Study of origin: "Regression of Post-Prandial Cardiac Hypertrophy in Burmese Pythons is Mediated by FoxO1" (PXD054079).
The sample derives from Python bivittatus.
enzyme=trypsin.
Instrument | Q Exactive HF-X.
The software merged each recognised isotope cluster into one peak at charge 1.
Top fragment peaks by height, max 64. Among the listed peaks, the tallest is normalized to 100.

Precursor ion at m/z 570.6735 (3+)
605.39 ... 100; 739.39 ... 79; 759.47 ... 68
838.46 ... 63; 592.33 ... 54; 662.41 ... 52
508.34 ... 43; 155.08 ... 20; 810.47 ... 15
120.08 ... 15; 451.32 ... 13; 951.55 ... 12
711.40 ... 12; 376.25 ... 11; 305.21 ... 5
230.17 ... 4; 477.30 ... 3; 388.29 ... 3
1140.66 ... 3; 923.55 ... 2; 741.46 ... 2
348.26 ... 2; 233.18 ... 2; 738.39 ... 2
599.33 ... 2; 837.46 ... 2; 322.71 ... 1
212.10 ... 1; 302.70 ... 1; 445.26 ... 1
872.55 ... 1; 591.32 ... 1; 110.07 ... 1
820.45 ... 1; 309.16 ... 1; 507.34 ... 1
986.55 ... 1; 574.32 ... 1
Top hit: [TMTpro]-ATDFVIPGPGK[TMTpro] (confident)
PTMs: a TMTpro tag on the N-terminus and a TMTpro tag on K11; Mass error: -1.3 ppm; Share of listed intensity explained: 95%; Backbone bonds with an ion: 10 of 10; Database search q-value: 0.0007; Protein's organism: Python bivittatus; Precursor neutral mass: 1708.999 Da
Annotated peaks: 120.08 (immonium F); 155.08 (internal PG); 212.10 (internal GPG); 305.21 (tag ion); 309.16 (internal PGPG); 348.26 (a(1)+); 376.25 (b(1)+); 451.32 (y(1)+); 477.30 (b(2)+); 508.34 (y(2)+); 574.32 (b(3)-H2O+); 592.33 (b(3)+); 605.39 (y(3)+); 662.41 (y(4)+); 711.40 (a(4)+); 739.39 (b(4)+); 759.47 (y(5)+); 810.47 (a(5)+); 820.45 (b(5)-H2O+); 838.46 (b(5)+); 872.55 (y(6)+); 923.55 (a(6)+); 951.55 (b(6)+)